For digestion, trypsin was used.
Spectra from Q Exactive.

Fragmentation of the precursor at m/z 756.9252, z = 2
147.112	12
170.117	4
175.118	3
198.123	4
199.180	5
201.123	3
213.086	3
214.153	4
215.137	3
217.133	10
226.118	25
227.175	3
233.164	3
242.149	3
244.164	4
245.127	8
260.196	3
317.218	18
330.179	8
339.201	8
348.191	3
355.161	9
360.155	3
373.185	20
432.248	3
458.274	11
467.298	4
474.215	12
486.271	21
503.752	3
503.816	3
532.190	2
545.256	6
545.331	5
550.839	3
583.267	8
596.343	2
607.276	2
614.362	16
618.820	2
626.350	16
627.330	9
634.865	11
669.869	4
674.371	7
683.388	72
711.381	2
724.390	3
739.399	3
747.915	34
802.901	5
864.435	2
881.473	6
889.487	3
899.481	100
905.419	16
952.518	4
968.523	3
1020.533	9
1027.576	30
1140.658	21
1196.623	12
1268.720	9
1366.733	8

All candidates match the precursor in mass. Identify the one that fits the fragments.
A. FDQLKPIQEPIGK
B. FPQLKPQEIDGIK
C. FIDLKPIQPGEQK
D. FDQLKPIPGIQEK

Answer: B
Number of matched b and y ions: 5 for A, 20 for B, 3 for C and 3 for D.

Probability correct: 0.99
Labelled peaks: 899.481 = y8, 683.388 = y12++, 747.915 = parent-H2O++, 1027.576 = y9, 226.118 = int. PQ, 486.271 = b4, 1140.658 = y10, 373.185 = b3, 317.218 = y3, 614.362 = b5, 626.350 = y11-NH3++, 147.112 = y1, 1196.623 = b10, 458.274 = a4, 634.865 = y11++, 217.133 = a2, 355.161 = int. PQE, 627.330 = b11++, 1268.720 = y11, 339.201 = int. PQL, 245.127 = b2, 583.267 = int. PQEID, 1366.733 = b12, 674.371 = y6, 881.473 = y8-H2O, 545.331 = y5, 467.298 = int. PQLK, 198.123 = int. PQ-CO, 214.153 = int. QL-CO, 260.196 = y2, 432.248 = y4, 968.523 = b8, 242.149 = int. QL, 618.820 = b11-NH3++